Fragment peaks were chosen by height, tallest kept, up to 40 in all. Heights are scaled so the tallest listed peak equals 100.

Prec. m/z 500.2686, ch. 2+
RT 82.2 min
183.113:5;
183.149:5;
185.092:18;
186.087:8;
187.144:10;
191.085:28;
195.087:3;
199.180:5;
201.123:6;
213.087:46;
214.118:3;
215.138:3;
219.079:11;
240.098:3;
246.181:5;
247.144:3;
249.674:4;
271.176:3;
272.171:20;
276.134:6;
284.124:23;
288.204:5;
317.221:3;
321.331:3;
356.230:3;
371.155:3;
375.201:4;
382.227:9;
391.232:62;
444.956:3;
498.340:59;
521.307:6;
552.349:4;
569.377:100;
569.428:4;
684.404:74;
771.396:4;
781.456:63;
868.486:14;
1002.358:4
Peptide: MSPDAPIIR
P(correct): 0.99
Modifications: none
Calculated mass: 998.5219 Da
Error: +0.7 ppm
Explained intensity: 82%
Observed mass: 998.523 Da
Residues the ladder does not order: P6-I7, I8-R9
Annotated peaks: internal SP = 185.092, a(2) = 191.085, internal PD = 213.087, b(2) = 219.079, y(4)(2+) = 249.674, y(2)-NH3 = 271.176, internal PDA = 284.124, y(2) = 288.204, internal SPDA = 371.155, y(7)-H2O(2+) = 382.227, y(7)(2+) = 391.232, y(4) = 498.340, y(5)-NH3 = 552.349, y(5) = 569.377, y(6) = 684.404, y(7) = 781.456, y(8) = 868.486

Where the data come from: The origin of the sample is Chlorobaculum tepidum TLS. The sample: material: whole cell lysate; time: 40 hours post incubation. Enzyme used for proteolysis: trypsin. Fragmentation mode: HCD.